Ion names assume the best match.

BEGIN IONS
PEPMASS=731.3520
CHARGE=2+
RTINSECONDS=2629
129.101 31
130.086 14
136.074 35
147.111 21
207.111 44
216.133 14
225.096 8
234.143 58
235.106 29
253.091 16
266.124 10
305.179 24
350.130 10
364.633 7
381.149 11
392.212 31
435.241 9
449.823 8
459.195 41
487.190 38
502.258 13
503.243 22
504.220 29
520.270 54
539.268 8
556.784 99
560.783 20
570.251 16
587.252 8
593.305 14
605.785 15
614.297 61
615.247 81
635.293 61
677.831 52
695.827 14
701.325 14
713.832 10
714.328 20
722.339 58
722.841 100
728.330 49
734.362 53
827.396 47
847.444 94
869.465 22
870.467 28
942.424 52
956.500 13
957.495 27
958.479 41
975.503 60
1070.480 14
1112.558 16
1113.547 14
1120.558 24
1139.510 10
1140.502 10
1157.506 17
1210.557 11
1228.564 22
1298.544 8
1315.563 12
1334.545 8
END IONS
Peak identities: y1-H2O = 129.101, y1-NH3 = 130.086, imm(Y) = 136.074, y1 = 147.111, a2 = 207.111, y2-H2O = 216.133, DH-CO internal = 225.096, y2 = 234.143, b2 = 235.106, DH internal = 253.091, HQ internal = 266.124, y3 = 305.179, b3 = 350.130, DHQ internal = 381.149, y4 = 392.212, a4 = 459.195, b4 = 487.190, y5-H2O = 502.258, y5-NH3 = 503.243, y5 = 520.270, y10^2+ = 556.784, b10-H2O^2+ = 570.251, a5 = 587.252, y11^2+ = 614.297, b5 = 615.247, y6 = 635.293, y12^2+ = 695.827, parent-H2O^2+ = 722.339, parent-H2O^2+ iso1 = 722.841, b6 = 728.330, y7 = 734.362, b7 = 827.396, y8 = 847.444, b8 = 942.424, y9-H2O = 957.495, y9-NH3 = 958.479, y9 = 975.503, b9 = 1070.480, y10 = 1112.558, b10-H2O = 1139.510, b10 = 1157.506, b12-NH3 = 1298.544
Match: AYDHQLVDQSASK
Certainty: high, 99%
Modifications: none
Molecular formula: C62H96N18O23
Theoretical neutral mass: 1460.6896 Da
Error: -0.1 ppm
Matched intensity: 80%
Backbone bonds with an ion: 12 of 12
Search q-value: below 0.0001
Protein: Small ribosomal subunit protein uS10 (rpsJ, C0CVI7)
Residues the ladder does not order: none

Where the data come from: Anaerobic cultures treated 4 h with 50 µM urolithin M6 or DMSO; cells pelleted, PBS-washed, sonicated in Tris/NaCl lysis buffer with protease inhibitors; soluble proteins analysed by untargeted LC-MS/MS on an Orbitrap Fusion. The sample: material: cell lysate; treatment: vehicle (DMSO); time: 4 h. Protease used: trypsin. Instrument for these spectra: Orbitrap Fusion.